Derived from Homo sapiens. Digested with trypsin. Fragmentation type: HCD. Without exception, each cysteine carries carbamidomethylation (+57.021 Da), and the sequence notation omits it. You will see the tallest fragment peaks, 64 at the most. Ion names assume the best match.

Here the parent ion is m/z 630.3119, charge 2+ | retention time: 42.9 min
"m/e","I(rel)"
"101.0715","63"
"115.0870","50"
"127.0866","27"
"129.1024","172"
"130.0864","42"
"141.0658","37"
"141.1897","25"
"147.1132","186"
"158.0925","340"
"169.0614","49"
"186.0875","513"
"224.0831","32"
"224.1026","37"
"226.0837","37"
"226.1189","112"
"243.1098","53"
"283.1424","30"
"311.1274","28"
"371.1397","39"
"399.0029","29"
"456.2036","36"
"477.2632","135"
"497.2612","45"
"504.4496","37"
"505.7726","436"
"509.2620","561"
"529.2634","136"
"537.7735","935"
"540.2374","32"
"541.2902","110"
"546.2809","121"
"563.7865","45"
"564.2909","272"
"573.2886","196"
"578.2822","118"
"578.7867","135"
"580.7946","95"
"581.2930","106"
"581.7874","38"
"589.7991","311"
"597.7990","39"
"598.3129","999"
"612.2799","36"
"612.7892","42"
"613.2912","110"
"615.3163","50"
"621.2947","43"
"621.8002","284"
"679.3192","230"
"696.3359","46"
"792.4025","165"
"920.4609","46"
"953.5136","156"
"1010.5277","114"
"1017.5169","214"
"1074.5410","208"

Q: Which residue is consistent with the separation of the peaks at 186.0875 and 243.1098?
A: A gap of 57.0223 fits glycine (G), residue mass 57.0215.

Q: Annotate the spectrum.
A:
  147.11 y1
  564.29 y4
  679.32 y5
  792.40 y6
  920.46 y7
  1017.52 y8
  509.26 y8(2+)
  1074.54 y9
  537.77 y9(2+)
  573.29 y10(2+)
  186.09 b2
  243.11 b3
  696.34 b7
  129.10 y1-18
  130.09 y1-17
  546.28 y4-18
  953.51 y8-64
  477.26 y8-64(2+)
  505.77 y9-64(2+)
  529.26 y9-17(2+)
  541.29 y10-64(2+)
  169.06 b2-17
  226.08 b3-17
  158.09 a2
  598.31 p-64(2+)
  621.80 p-17(2+)
  226.12 int(PQ)
  283.14 int(GPQ)
  101.07 imm(Q)

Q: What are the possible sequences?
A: NAGPQIDRNM[Oxidation]K (very strong, 99%)

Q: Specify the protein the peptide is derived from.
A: Glycogen debranching enzyme (AGL, P35573), residues 1221 to 1231.

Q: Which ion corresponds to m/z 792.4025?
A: The peak at m/z 792.4025 is the ion y6, which here means the last 6 residues (IDRNMK), charge 1+.

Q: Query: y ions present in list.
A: y1, y4, y5, y6, y7, y8, y9 and y10.